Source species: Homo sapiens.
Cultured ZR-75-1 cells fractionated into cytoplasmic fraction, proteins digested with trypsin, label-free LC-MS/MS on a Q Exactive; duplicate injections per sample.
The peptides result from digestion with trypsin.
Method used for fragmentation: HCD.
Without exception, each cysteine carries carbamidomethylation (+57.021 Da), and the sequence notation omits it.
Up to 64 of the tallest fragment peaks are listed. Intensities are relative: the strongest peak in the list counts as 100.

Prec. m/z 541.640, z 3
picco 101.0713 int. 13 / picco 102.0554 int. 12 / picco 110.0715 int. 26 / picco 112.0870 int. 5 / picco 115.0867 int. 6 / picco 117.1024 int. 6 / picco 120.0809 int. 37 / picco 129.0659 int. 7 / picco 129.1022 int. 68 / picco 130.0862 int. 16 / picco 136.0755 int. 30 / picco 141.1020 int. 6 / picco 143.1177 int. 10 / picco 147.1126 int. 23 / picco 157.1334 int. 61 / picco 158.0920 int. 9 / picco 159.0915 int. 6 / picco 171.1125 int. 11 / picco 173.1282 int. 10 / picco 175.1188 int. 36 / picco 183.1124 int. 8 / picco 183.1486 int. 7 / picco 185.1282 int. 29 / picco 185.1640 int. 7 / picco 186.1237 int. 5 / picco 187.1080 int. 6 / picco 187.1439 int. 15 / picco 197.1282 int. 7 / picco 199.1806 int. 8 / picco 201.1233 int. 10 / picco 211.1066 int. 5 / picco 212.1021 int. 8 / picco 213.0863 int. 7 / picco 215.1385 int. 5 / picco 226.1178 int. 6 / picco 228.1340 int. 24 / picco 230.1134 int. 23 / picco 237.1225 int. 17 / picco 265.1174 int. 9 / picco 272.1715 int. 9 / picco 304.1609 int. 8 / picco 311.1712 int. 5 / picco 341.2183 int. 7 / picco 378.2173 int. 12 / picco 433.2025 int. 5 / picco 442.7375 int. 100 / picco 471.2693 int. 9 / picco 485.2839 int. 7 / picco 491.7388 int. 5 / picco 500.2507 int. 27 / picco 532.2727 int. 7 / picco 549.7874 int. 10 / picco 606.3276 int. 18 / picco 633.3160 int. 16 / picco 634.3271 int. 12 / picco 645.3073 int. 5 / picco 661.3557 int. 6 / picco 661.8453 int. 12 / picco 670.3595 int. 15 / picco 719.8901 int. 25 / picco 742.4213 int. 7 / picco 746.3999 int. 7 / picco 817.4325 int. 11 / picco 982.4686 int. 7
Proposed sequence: AIVQLVN[Deamidated]ERQPQAR, probability 98%
PTMs: deamidation on N7
Molecular formula: C69H119N23O22
Theoretical neutral mass: 1621.8900 Da
Explained intensity: 44%
Bond coverage: 9 of 13
Protein match: Platelet-activating factor acetylhydrolase IB subunit alpha1 (PAFAH1B3, Q15102)
Taxon: Homo sapiens
Observed mass: 1621.898 Da
Labelled peaks: y1+ (175.1188), y4+ (471.2693), y6++ (378.2173), y7++ (442.7375), y8++ (500.2507), y9++ (549.7874), y10++ (606.3276), y11++ (670.3595), y12++ (719.8901), b2+ (185.1282), y1-NH3+ (158.0920), y8-NH3+ (982.4686), y8-NH3++ (491.7388), y11-H2O++ (661.3557), y11-NH3++ (661.8453), a2+ (157.1334), int(IVQ) (341.2183), immonium Q (101.0713), immonium E (102.0554), immonium R-NH3 (112.0870)